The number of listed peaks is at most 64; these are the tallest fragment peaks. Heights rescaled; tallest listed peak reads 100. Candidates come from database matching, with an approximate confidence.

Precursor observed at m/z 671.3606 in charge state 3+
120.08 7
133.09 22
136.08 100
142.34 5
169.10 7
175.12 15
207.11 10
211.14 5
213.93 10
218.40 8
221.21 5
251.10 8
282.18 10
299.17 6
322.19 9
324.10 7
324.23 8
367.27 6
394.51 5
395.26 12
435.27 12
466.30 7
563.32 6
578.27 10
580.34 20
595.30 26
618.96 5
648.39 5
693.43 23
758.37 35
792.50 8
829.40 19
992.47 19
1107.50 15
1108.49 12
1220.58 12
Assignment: APLIANIVLDYAYC(+57.02)LFR (prob. 99%)
Modified residues: carbamidomethylation on C14
Theoretical neutral mass: 2011.0601 Da
Error: -0.1 ppm
Intensity explained: 81%
Identified fragments:
120.08 7 immonium F
133.09 22 ?
136.08 100 immonium Y
142.34 5 ?
169.10 7 b2
175.12 15 y1
207.11 10 ?
211.14 5 int(PL)
213.93 10 ?
218.40 8 ?
221.21 5 ?
251.10 8 ?
282.18 10 b3
299.17 6 int(IAN)
322.19 9 y2
324.10 7 int(YC(+57.02))
324.23 8 int(PLI)
367.27 6 a4
394.51 5 ?
395.26 12 b4
435.27 12 y3
466.30 7 b5
563.32 6 b6-NH3
578.27 10 y4-NH3
580.34 20 b6
595.30 26 y4
618.96 5 ?
648.39 5 ?
693.43 23 b7
758.37 35 y5
792.50 8 b8
829.40 19 y6
992.47 19 y7
1107.50 15 y8
1108.49 12 ?
1220.58 12 y9

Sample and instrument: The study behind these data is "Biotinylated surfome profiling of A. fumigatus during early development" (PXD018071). Source organism: Aspergillus fumigatus CEA10. Sample details: strain: CEA10; extract: SDS buffer extract. The protease used was trypsin. Instrument | Q Exactive HF.